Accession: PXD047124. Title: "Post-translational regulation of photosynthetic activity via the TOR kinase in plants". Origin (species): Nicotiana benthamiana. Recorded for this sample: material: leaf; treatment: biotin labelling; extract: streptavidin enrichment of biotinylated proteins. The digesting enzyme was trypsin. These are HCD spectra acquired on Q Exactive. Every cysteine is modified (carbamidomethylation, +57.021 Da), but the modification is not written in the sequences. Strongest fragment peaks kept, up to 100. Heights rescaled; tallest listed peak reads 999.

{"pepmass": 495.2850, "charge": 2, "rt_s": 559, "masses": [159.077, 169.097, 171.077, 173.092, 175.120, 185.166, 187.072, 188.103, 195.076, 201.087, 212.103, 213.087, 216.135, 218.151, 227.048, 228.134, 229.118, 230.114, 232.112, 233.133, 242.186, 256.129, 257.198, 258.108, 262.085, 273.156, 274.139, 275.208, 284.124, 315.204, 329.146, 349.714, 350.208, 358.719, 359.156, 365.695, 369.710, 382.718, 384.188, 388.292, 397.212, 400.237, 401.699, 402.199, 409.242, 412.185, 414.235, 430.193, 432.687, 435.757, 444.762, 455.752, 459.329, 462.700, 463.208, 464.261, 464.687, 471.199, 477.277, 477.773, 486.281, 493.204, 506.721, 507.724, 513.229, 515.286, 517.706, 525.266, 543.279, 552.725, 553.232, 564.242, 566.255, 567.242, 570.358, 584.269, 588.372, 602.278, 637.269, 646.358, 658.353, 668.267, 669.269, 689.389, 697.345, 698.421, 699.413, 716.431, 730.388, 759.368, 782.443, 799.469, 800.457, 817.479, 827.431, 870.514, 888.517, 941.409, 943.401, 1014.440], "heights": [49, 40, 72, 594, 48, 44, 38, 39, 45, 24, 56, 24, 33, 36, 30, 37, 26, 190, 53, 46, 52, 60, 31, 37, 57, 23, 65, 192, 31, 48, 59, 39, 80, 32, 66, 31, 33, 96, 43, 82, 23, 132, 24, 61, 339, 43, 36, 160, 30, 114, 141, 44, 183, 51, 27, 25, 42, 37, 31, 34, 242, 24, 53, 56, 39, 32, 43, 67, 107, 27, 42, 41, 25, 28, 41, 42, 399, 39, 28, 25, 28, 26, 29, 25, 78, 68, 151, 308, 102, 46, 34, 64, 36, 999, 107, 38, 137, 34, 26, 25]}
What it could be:
1) TATQEALKK 99%
Modified residues: none
Chemical formula: C42H76N12O15
Mass error: +0.1 ppm
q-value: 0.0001
From protein: WEB family protein At5g55860 (LOC104236459, A0A1U7XP09)
Position in protein: 536-544
Neutral mass: 988.555 Da
Order not shown by the fragments: none
Peaks accounted for:
y7 817.479
b2 173.092
y5 588.372
y7 2+ 409.242
y6 716.431
precursor-H2O 2+ 486.281
y2 275.208
internal TQ 230.114
y4 459.329
internal ATQE 430.193
y8 2+ 444.762
y8 888.517
y7-H2O 2+ 400.237
y8-H2O 2+ 435.757
y3 388.292
y6-NH3 2+ 350.208
y6-H2O 698.421
internal TQE 359.156
b3 274.139
y7-H2O 799.469
b4 402.199
b3-H2O 256.129
internal QEA 329.146
internal TQ-H2O 212.103
internal LK 242.186
b4-H2O 384.188
b6-H2O 584.269
y5-H2O 570.358
b6 602.278
b5-H2O 513.229
y6-H2O 2+ 349.714
y8-H2O 870.514
internal QE 258.108
y7-NH3 800.457
y6 2+ 358.719
y2-H2O 257.198
internal EA 201.087